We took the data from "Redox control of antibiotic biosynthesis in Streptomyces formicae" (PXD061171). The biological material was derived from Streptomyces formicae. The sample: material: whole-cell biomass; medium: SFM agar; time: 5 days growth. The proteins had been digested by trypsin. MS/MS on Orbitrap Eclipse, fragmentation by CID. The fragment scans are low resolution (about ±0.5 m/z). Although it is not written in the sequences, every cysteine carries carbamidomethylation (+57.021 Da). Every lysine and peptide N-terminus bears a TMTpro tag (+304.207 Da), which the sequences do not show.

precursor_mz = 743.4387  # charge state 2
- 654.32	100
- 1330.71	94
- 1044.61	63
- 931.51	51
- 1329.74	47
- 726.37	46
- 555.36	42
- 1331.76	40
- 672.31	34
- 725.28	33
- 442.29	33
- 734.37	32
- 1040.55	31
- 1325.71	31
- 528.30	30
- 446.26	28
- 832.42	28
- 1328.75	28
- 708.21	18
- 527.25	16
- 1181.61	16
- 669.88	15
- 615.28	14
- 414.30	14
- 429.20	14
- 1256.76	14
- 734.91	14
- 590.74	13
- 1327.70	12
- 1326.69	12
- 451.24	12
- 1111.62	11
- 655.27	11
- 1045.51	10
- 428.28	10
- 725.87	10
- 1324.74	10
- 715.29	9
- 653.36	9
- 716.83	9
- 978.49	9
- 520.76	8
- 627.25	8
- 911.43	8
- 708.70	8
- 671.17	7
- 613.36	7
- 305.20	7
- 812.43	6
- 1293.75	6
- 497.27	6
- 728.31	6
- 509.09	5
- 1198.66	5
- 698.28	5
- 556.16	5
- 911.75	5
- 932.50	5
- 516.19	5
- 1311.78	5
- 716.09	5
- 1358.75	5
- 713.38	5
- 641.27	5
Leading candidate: HIVSAVEASLR [99%]
PTMs: only the fixed ones
Calculated mass: 1484.8636 Da
Bond coverage: 9 of 10
Source protein: L-fuco-beta-pyranose dehydrogenase (KY5_6304c, A0A291QIB2)
Position in protein: 97-107
Order not fixed by the main ion series: S4-A5
Marked peaks:
a1: 414.30
y4-H2O: 428.28
y4-NH3: 429.20
b1: 442.29
y4: 446.26
b7^2+: 520.76
a2: 527.25
b2: 555.36
b2 M+1: 556.16
b3: 654.32
b3 M+1: 655.27
a4: 713.38
y7-NH3: 728.31
precursor-H2O^2+: 734.37
b5: 812.43
y8: 832.42
b6: 911.43
y9: 931.51
y9 M+1: 932.50
b7: 1040.55
y10: 1044.61
y10 M+1: 1045.51
b8: 1111.62
b9: 1198.66
b10-H2O: 1293.75
b10: 1311.78